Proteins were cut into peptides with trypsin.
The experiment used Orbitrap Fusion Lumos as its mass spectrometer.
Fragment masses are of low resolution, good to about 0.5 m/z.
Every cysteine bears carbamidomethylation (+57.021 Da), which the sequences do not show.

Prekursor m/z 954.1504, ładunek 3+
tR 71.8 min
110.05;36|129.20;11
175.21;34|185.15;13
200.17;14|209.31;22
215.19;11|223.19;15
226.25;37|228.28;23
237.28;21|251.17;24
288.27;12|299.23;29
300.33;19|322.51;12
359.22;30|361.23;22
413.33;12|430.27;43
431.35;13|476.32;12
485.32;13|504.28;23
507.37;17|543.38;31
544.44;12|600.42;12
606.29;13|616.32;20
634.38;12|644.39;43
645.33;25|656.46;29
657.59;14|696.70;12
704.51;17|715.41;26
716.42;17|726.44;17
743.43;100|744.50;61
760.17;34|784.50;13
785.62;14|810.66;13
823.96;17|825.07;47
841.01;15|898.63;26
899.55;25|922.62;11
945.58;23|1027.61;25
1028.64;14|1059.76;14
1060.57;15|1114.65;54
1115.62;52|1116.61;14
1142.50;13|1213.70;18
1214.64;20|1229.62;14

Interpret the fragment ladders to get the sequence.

The precursor has m/z 954.1504 and charge 3+, which gives a neutral mass of 2859.429 Da.

From a start of water plus a proton (19.018), the y ions read from the C-terminal end:
y1 175.21: +156.19 = R
y2 288.27: +113.06 = L/I
y3 359.22: +70.95 = A
y4 430.27: +71.05 = A
y5 543.38: +113.11 = L/I
y6 656.46: +113.08 = L/I
y7 784.50: +128.04 = K/Q
y8 898.63: +114.13 = N
y9 1027.61: +128.98 = E
y10 1114.65: +87.04 = S
y11 1213.70: +99.05 = V
From the final y ion to the whole peptide (MH+): 1646.74 = an unassigned stretch

In the b series, reading runs from the N-terminus and begins at a proton (1.007):
b2 251.17: +250.16 = a gap that may be H + L/I, or S + Y (this step gives no order)
b4 507.37: +256.20 = a mass that would fit K/Q + K/Q
b5 644.39: +137.02 = H
b6 743.43: +99.04 = V

The complement of y 1213.70 lies 904.31 from b 743.43: an unassigned stretch

The steps fix [gap 250.16][gap 256.20]HV[gap 904.31]VSEN(K/Q)LLAALR, where a mass stands for residues that they leave open. Each L may be isoleucine.

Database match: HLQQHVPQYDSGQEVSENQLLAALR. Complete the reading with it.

HL accounts for the 250.16 gap (calc. 250.143).
QQ accounts for the 256.20 gap (calc. 256.117).
PQYDSGQE accounts for the 904.31 gap (calc. 904.356).
Its calculated mass is 2859.426 Da, and the precursor gives 2859.429.

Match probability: 0.99
What each peak is: 175.21 is y1, 288.27 is y2, 359.22 is y3, 430.27 is y4, 543.38 is y5, 656.46 is y6, 784.50 is y7, 898.63 is y8, 1027.61 is y9, 1114.65 is y10, 1213.70 is y11, 1059.76 is y19++, 785.62 is y21+++, 251.17 is b2, 507.37 is b4, 644.39 is b5, 743.43 is b6, 760.17 is b13++, 361.23 is b3-H2O, 1229.62 is b10-NH3, 223.19 is a2, 616.32 is a5, 715.41 is a6, 110.05 is immonium H, 431.35 is y4 isotope, 544.44 is y5 isotope, 657.59 is y6 isotope, 744.50 is b6 isotope, 1028.64 is y9 isotope